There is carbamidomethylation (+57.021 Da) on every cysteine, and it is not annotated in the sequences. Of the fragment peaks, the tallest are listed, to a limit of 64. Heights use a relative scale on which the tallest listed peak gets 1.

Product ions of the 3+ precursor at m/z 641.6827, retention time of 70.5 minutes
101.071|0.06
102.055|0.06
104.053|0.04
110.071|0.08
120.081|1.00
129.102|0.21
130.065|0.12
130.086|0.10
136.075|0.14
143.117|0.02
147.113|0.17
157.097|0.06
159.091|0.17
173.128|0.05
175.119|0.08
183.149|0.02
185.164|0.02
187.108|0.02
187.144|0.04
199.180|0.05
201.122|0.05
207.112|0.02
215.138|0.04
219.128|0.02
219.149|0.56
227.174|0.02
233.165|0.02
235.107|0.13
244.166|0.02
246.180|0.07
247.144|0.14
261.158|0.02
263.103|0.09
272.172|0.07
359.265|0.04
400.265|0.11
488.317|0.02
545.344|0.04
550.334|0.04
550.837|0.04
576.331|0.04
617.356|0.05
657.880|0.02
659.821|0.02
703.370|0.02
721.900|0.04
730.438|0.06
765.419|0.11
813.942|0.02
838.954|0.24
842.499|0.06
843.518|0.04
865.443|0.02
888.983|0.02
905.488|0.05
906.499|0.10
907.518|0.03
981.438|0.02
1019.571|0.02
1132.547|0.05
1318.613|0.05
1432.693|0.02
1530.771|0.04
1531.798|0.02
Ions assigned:
147.113: y1 +K
246.180: y2 +V
359.265: y3 +L
545.344: y4 +W
550.334: y9^2
721.900: y12^2 +EVN(+0.98)
765.419: y13^2 +S
838.954: y14^2 +F
247.144: b2 +FV
129.102: y1-H2O
130.086: y1-NH3
219.149: a2
199.180: internal-LI-CO
207.112: internal-FS-CO
227.174: internal-LI
235.107: internal-FS
102.055: imm(E)
120.081: imm(F)
159.091: imm(W)
550.837: y9^2 M+1
Assignment: FVFSEVN(+0.98)GDRLIWLVK
Assignment confidence: secure, 99%
Modifications: deamidation on N7
Elemental formula: C92H139N21O24
Calculated monoisotopic mass: 1922.0302 Da
Error: -2.0 ppm
Explained intensity: 62%
Bond coverage: 8 of 15
Organism: Homo sapiens
Observed mass: 1922.026 Da
Residues whose order the peaks leave open: F1-V2, E5-N7, G8-I12

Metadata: In terms of species, the sample is from Homo sapiens. Experimental condition: material: ejaculated spermatozoa. The proteins had been digested by trypsin. These are HCD spectra.